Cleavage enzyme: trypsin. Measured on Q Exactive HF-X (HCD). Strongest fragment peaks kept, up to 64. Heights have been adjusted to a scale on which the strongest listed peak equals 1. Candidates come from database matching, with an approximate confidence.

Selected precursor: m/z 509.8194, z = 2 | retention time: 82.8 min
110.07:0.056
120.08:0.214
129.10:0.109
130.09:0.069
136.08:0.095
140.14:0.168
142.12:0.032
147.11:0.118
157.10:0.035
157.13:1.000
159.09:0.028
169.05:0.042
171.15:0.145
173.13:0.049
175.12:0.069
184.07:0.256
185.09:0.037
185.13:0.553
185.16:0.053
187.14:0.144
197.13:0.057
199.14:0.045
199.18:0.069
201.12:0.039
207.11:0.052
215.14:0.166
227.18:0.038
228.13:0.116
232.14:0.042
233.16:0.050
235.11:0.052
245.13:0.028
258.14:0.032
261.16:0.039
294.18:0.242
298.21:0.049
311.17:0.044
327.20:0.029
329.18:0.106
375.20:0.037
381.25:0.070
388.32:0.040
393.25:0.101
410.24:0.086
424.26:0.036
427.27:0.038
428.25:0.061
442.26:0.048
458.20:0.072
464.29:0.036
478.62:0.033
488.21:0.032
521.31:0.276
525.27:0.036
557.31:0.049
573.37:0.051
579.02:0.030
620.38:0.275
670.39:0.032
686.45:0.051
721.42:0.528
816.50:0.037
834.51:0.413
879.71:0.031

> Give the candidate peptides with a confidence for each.
1. AIITVGAVFK - 99%

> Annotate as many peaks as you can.
a2	157.13
b2	185.13
y7	721.42
y8	834.51
y5	521.31
y6	620.38
y2	294.18
Imm-F	120.08
int. IT	215.14
int. IT-CO	187.14
y1	147.11
int. VGA	228.13
y1-H2O	129.10
int. TVGA	329.18
y3	393.25
b4-H2O	381.25
int. II-CO	199.18
y1-NH3	130.09
int. IT-H2O	197.13
int. TV-CO	173.13
b3	298.21
y5++	261.16
int. TV	201.12
int. II	227.18
y8-H2O	816.50
int. GAVF	375.20
y4	464.29
int. VG	157.10
int. TVG	258.14
int. VGAV	327.20

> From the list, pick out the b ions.
b2 and b3.

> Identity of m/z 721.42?
The peak at m/z 721.42 is y7: the last 7 residues (TVGAVFK), charge 1+.

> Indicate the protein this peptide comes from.
Molecular chaperone (DnaJ superfamily) (A0A0F7SR43), residues 428 to 437.

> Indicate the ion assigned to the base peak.
m/z 157.13: a2, the first 2 residues (AI), charge 1+, minus CO.